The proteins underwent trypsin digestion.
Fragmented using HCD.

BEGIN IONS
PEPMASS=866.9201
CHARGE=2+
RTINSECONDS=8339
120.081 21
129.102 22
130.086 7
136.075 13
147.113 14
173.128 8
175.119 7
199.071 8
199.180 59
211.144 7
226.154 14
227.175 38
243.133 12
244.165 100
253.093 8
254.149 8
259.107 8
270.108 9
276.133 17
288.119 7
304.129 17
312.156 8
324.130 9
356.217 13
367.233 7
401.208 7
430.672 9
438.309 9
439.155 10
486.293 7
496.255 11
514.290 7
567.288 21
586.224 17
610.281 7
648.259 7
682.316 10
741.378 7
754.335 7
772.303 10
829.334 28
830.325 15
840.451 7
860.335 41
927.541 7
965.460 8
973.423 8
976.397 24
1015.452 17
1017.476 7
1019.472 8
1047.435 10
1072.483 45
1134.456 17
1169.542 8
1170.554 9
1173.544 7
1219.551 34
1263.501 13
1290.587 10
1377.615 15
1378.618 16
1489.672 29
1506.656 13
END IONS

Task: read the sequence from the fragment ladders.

Neutral precursor mass: 1731.826 Da, from m/z 866.9201 at charge 2+.

Starting from water plus a proton (19.018), the y series reads from the C-terminus:
y1 147.113: +128.095 = K
y2 244.165: +97.052 = P
y4 496.255: +252.090 = a gap (could be D + H, in either order)
y5 567.288: +71.033 = A
y6 682.316: +115.028 = D
y8 1015.452: +333.136 = a gap (could be F + W, in either order)
y9 1072.483: +57.031 = G
y10 1219.551: +147.068 = F
y11 1290.587: +71.036 = A
y12 1377.615: +87.028 = S
y13 1506.656: +129.041 = E
The gap from the last y ion to the whole peptide (MH+) is 226.18, which corresponds to a mass that would fit L/I + L/I

For the b series, read from the N-terminus and start from a proton (1.007):
b2 227.175: +226.168 = a mass that would fit L/I + L/I
b3 356.217: +129.042 = E
b5 514.290: +158.073 = a gap (could be A + S, or G + T, in either order)
b(n) 1489.672: +975.382 = an unassigned stretch
Difference between MH+ less water and the last b ion: 225.15 = a gap (could be K + P, in either order)

Result: {226.168}ESAFG{333.136}DA{252.090}PK, incomplete where a mass is shown.

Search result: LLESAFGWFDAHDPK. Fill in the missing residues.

226.168: LL, 226.168 by calculation
333.136: WF, 333.148 by calculation
252.090: HD, 252.086 by calculation
Its calculated mass is 1731.826 Da, and the precursor gives 1731.826.

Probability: 99%
Matched peaks:
immonium F	120.081
y1-H2O	129.102
y1-NH3	130.086
y1	147.113
a2	199.180
y2-H2O	226.154
b2	227.175
internal-LE	243.133
y2	244.165
internal-HD	253.093
internal-ESA-H2O	270.108
internal-AFG	276.133
internal-ESA	288.119
internal-DAH	324.130
b3	356.217
internal-DAHD	439.155
a5	486.293
y4	496.255
b5	514.290
y5	567.288
y10^2+	610.281
y6	682.316
y8	1015.452
y9	1072.483
y10	1219.551
y11	1290.587
y12	1377.615
y12 M+1	1378.618
b13	1489.672
y13	1506.656